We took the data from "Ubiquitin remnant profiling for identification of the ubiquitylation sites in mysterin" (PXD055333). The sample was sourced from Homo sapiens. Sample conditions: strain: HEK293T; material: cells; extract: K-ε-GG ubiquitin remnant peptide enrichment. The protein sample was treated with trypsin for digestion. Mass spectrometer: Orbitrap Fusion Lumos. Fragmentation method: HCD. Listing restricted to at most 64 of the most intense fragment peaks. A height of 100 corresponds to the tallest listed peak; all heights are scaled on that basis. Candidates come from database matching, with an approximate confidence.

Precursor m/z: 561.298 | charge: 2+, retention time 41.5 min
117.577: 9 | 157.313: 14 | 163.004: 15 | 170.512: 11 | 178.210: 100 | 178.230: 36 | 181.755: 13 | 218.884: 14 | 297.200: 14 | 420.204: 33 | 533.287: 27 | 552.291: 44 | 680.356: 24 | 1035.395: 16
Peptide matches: {"QAK[GG]FIMNR": 0.90}
Theoretical neutral mass: 1120.5811 Da
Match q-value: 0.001
Species: Homo sapiens
Neutral mass: 1120.581 Da
Marked peaks: 420.20 y3, 533.29 y4, 552.29 parent-H2O^2, 680.36 y5